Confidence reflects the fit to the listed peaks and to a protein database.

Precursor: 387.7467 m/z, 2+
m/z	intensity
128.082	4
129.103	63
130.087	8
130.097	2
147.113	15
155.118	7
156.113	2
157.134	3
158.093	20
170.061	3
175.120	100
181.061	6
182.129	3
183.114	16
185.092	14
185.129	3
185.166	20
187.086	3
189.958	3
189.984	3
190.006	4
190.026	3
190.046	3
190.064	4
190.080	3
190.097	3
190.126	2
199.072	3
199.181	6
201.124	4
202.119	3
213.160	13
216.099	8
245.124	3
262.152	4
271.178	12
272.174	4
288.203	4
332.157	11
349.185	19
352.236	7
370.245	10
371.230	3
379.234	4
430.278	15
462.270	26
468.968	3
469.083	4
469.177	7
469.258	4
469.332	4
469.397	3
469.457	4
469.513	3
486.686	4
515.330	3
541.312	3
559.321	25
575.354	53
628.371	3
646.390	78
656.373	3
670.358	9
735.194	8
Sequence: KALISSR
Estimated confidence: 99%
PTMs: none | Calculated monoisotopic mass: 773.4759 Da | Precursor mass error: +3.8 ppm | Bond coverage: 6 of 6 | Organism: Homo sapiens | Neutral mass: 773.479 Da | Order not shown by the fragments: none
Fragment matches:
128.082	4	?
129.103	63	?
130.087	8	?
130.097	2	?
147.113	15	?
155.118	7	?
156.113	2	?
157.134	3	int(AL-CO)
158.093	20	y1-NH3
170.061	3	?
175.120	100	y1
181.061	6	?
182.129	3	b2-H2O
183.114	16	b2-NH3
185.092	14	?
185.129	3	int(AL)
185.166	20	?
187.086	3	?
189.958	3	?
189.984	3	?
190.006	4	?
190.026	3	?
190.046	3	?
190.064	4	?
190.080	3	?
190.097	3	?
190.126	2	?
199.072	3	?
199.181	6	?
201.124	4	int(IS)
202.119	3	?
213.160	13	?
216.099	8	?
245.124	3	y2-NH3
262.152	4	y2
271.178	12	?
272.174	4	?
288.203	4	?
332.157	11	y3-NH3
349.185	19	y3
352.236	7	?
370.245	10	?
371.230	3	?
379.234	4	precursor-NH3²⁺
430.278	15	?
462.270	26	y4
468.968	3	?
469.083	4	?
469.177	7	?
469.258	4	?
469.332	4	?
469.397	3	?
469.457	4	?
469.513	3	?
486.686	4	?
515.330	3	?
541.312	3	?
559.321	25	?
575.354	53	y5
628.371	3	?
646.390	78	y6
656.373	3	?
670.358	9	?
735.194	8	?

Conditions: The sample was sourced from Homo sapiens. Experimental condition: strain: HEK293T; material: cells; genotype: SFB tag knock-in at endogenous RIF1 N-terminus; treatment: bait: SFB-RIF1; extract: chromatin fraction, tandem affinity purification. Peptides were produced with trypsin as the protease. The peptide ions were fragmented by HCD; the mass spectrometer was Q Exactive HF.